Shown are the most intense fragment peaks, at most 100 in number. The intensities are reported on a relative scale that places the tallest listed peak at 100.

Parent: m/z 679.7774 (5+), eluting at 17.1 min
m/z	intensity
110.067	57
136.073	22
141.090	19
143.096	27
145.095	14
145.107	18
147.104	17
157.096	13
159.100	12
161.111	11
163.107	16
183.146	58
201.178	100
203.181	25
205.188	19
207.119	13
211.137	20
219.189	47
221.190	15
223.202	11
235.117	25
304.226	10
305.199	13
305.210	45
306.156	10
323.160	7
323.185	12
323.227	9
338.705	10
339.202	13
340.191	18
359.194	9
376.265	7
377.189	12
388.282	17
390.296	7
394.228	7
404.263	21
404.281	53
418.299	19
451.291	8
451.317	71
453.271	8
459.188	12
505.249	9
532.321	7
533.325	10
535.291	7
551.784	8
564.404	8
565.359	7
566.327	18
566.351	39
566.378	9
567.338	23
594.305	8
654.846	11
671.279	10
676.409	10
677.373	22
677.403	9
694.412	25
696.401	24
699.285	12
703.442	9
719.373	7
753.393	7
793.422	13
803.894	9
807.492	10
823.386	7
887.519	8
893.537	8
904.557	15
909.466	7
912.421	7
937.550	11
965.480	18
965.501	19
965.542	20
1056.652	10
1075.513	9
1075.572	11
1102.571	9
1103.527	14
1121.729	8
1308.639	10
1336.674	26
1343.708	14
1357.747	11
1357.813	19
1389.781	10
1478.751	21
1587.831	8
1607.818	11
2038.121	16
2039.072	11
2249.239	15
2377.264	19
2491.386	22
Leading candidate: (itraq8)-VYEGPDHPHAAQK(itraq8)PIELPIQDK(itraq8) - almost certain
Mass error: -9.0 ppm | Cleavages seen: 16 of 21 | Stretches of unproven order: G4-D6, P8-H9, P14-I15
What each peak is:
451.317,y1
404.281,b1
566.351,y2
1336.674,b9
694.412,y3
696.401,b3
567.338,b2
2491.386,b17
677.373,y3-17
136.073,imm. Y
1478.751,b11
965.480,b6
340.191,int. PIE
2249.239,b15
904.557,y5
793.422,b16^3
339.202,int. PIQ
2039.072,b13
338.705,y3-18^2
807.492,y4
676.409,y3-18
306.156,int. PHA
703.442,int. AAQK(itraq8)
1102.571,b7
803.894,b12^2
887.519,y5-17
453.271,int. PIEL
551.784,b7^2

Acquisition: The origin of the sample is Arachis hypogaea. Conditions of this sample: run type: fraction series; material: shell; extract: high-pH reversed-phase peptide fraction; itraq channels: mixed treatment conditions. The peptides result from digestion with trypsin. Measurements were performed with TripleTOF 5600 as the instrument.